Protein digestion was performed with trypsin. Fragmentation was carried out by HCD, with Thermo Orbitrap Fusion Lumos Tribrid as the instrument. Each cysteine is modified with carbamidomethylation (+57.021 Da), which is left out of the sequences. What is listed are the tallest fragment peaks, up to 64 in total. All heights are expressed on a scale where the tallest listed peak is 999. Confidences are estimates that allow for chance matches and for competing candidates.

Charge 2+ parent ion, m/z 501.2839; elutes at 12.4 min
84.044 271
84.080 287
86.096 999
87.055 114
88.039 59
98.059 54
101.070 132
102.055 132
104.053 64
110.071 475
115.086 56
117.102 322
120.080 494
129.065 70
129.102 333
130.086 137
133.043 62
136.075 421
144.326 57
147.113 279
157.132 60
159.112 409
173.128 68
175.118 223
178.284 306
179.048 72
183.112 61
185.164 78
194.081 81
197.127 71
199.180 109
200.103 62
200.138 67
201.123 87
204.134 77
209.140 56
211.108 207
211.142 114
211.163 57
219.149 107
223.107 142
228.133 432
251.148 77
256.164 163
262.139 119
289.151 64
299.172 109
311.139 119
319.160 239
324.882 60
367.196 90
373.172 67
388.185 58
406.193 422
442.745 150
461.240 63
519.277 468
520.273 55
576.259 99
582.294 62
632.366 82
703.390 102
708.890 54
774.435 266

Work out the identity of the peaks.
84.04 immonium Q-NH3, 84.08 immonium K-NH3, 86.10 immonium L/I, 88.04 immonium D, 101.07 immonium Q, 129.10 y(1)-H2O, 130.09 y(1)-NH3, 147.11 y(1), 200.14 a(2), 211.11 b(2)-NH3, 228.13 b(2), 256.16 internal-AAI, 262.14 y(2), 299.17 b(3), 319.16 y(3), 373.17 internal-LSGD, 388.19 y(4)-H2O, 406.19 y(4), 442.75 y(9)-H2O 2+, 519.28 y(5), 632.37 y(6), 703.39 y(7), 774.44 y(8)

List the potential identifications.
VQAAILSGDK, probability 99%